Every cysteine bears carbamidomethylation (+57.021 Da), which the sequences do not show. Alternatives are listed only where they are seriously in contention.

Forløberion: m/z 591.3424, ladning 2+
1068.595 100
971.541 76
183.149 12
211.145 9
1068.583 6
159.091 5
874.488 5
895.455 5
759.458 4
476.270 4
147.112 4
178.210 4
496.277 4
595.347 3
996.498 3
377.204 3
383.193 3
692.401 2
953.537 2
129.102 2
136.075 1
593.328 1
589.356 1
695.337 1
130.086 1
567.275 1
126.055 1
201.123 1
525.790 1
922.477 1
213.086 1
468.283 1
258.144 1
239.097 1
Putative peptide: IPPDGLIVTEK
Conf.: firm, 99%
Next best: none
Modifications: none; Elemental formula: C54H92N12O17; Calculated mass: 1180.6703 Da; Precursor mass error: -0.1 ppm; Bonds covered: 8 of 10; Source protein: Ubiquitin conjugation factor E4 B (LOC113507644, A0A7E5X0Y2); Position in protein: 87-97; Protein's organism: Trichoplusia ni
Annotation: 129.102 (y1-H2O), 130.086 (y1-NH3), 147.112 (y1), 183.149 (a2), 201.123 (int. VT), 211.145 (b2), 213.086 (int. PD), 258.144 (y2-H2O), 377.204 (y3), 383.193 (int. PDGL), 476.270 (y4), 496.277 (int. PDGLI), 525.790 (y10-H2O++), 589.356 (y5), 593.328 (b6), 595.347 (int. PDGLIV), 759.458 (y7), 874.488 (y8), 953.537 (y9-H2O), 971.541 (y9), 1068.595 (y10)

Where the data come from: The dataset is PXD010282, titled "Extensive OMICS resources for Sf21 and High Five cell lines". Species in the dataset: Spodoptera frugiperda and Trichoplusia ni. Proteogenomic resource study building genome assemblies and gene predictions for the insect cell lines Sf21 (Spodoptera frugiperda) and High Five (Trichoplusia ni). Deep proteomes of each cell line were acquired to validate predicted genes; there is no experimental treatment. The peptides come from proteins digested with trypsin. The software merged each recognised isotope cluster into one peak at charge 1.